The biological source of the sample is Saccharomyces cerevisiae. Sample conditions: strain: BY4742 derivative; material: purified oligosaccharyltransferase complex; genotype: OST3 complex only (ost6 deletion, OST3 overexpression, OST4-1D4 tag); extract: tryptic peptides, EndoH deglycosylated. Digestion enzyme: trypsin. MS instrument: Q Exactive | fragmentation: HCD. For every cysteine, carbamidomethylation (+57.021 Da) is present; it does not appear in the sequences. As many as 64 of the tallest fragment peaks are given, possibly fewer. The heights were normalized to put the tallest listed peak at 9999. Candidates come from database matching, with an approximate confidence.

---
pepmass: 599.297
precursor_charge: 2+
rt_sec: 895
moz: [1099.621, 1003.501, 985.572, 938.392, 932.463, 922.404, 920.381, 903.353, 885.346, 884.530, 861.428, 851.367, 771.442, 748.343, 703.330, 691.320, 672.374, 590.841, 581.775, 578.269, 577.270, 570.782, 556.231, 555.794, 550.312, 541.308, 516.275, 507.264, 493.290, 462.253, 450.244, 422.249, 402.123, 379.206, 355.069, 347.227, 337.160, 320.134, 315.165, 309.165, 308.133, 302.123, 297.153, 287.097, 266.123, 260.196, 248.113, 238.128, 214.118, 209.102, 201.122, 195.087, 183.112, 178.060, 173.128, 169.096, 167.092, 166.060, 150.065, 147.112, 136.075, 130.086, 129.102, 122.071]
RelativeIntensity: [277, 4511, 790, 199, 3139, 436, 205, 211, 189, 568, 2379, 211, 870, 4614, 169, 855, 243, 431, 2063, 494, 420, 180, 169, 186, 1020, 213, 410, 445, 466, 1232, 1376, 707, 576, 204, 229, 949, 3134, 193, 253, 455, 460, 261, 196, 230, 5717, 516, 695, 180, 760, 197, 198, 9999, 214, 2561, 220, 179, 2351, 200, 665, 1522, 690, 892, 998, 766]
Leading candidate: GHAALGGGDDSIK, near certain
PTMs: none; Intensity explained: 73%; Cleavages seen: 10 of 12; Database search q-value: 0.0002; Protein match: Putative zinc metalloproteinase YIL108W (YIL108W, P40483); Position in protein: 249-261; Order taken from the database: G7-D9
Assignments: 129.102 = y1-H2O | 130.086 = y1-NH3 | 147.112 = y1 | 167.092 = a2 | 173.128 = SI-CO internal | 183.112 = SI-H2O internal | 195.087 = b2 | 201.122 = SI internal | 209.102 = HA internal | 238.128 = a3 | 248.113 = b3-H2O | 260.196 = y2 | 266.123 = b3 | 287.097 = GGGD internal | 309.165 = a4 | 337.160 = b4 | 347.227 = y3 | 422.249 = a5 | 450.244 = b5 | 462.253 = y4 | 507.264 = b6 | 570.782 = y12²⁺ | 691.320 = y7 | 748.343 = y8 | 851.367 = b10 | 861.428 = y9 | 920.381 = b11-H2O | 932.463 = y10 | 938.392 = b11 | 1003.501 = y11